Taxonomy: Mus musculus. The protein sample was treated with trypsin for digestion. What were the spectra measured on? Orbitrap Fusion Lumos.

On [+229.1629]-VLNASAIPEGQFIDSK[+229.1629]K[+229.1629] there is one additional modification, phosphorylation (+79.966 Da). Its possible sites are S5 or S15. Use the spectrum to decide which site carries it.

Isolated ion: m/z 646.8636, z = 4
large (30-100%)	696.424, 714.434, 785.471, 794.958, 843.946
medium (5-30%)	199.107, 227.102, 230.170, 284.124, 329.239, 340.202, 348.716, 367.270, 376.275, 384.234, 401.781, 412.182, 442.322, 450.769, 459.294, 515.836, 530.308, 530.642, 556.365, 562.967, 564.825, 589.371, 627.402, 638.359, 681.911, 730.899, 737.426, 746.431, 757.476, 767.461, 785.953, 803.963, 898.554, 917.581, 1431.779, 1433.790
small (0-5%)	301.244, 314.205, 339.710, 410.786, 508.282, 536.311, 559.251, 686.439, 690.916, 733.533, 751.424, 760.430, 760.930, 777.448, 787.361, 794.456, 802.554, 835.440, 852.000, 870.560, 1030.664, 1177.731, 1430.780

The assignment to S15 agrees with b5 at 714.434, b6 at 785.471 and y10^2 at 843.946, while the assignment to S5 does not. Result: site S15, [+229.1629]-VLNASAIPEGQFIDS[+79.9663]K[+229.1629]K[+229.1629].

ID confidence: very strong, 99%
Marked peaks: internal-PE-CO 199.107, internal-PE 227.102, cleaved tag 230.170, internal-PEG 284.124, a1 301.244, b1 329.239, y2^2 367.270, y1 376.275, y3-H3PO4^2 401.781, internal-PEGQ 412.182, b2 442.322, y3^2 450.769, y4-H3PO4^2 459.294, y4^2 508.282, y5-H3PO4^2 515.836, b3 556.365, internal-PEGQF 559.251, y10^3 562.967, y5^2 564.825, y6-H3PO4^2 589.371, b4 627.402, y6^2 638.359, y8-H3PO4^2 681.911, a5 686.439, b5-H2O 696.424, b5 714.434, y8^2 730.899, y2 733.533, y9-H3PO4^2 746.431, a6 757.476, b6-H2O 767.461, b6 785.471, y10-H3PO4^2 794.958, y3-H3PO4 802.554, y10-NH3^2 835.440, y10^2 843.946, a7 870.560, b7 898.554, y4-H3PO4 917.581, y5-H3PO4 1030.664, y6-H3PO4 1177.731